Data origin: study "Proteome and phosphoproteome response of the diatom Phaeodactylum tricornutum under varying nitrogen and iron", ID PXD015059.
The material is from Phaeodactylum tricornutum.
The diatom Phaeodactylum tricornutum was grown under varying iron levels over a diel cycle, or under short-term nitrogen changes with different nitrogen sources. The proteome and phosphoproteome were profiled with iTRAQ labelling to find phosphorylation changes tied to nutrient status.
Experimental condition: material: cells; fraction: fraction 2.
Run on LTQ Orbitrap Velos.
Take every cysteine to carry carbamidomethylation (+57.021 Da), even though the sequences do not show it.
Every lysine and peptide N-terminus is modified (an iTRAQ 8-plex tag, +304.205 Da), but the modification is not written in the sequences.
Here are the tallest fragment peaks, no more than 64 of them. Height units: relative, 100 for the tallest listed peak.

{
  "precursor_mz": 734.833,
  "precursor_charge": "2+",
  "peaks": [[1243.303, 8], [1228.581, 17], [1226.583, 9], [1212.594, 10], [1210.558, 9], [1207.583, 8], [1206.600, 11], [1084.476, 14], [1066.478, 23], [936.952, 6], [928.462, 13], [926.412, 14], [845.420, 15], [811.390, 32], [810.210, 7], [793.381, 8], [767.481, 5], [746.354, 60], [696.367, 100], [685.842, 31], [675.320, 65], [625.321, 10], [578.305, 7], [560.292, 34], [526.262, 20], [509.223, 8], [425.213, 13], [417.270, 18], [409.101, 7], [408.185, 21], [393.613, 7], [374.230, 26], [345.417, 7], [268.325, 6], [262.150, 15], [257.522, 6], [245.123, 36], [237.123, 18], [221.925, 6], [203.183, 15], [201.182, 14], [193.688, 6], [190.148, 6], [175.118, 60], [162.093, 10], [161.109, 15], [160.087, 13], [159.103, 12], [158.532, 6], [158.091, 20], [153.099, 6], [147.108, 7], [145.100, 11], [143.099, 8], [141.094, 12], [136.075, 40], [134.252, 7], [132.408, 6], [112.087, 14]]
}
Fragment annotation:
112.09	imm. R-NH3
136.08	imm. Y
158.09	y1-NH3
175.12	y1
245.12	y2-NH3
262.15	y2
408.19	y3-NH3
425.21	y3
526.26	y4
560.29	b3-H3PO4
625.32	y5
675.32	b4-H3PO4
685.84	precursor-H3PO4++
696.37	y6
746.35	b5-H3PO4
793.38	y7-H2O
811.39	y7
845.42	b6-H3PO4
926.41	y8
First choice: S(+79.97)ADDAVTYSR
Est. probability: 99%
PTMs: phosphorylation on S1
Molecular formula: C51[13C]7H94N16[15N]O25P
Explained intensity: 60%
Residues the ladder does not order: S1-A2